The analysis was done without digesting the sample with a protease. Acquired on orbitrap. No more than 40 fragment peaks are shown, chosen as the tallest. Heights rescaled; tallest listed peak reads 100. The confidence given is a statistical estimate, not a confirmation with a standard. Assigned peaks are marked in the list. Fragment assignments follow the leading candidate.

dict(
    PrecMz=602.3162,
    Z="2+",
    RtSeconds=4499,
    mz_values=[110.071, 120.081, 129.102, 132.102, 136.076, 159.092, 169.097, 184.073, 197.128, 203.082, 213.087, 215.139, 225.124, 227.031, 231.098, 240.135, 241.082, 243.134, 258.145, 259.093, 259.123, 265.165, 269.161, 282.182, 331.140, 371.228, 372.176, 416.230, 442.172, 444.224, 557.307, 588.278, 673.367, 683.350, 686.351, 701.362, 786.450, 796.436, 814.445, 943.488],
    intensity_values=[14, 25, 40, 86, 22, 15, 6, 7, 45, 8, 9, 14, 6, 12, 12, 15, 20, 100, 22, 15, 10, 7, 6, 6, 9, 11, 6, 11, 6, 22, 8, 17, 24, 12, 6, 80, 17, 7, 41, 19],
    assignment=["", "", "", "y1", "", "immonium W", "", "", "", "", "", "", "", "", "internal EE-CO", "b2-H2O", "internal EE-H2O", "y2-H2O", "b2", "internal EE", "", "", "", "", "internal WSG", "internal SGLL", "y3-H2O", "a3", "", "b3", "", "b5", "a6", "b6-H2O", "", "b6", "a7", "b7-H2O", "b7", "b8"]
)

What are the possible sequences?
KEWSGLLEEL
Certainty: 99%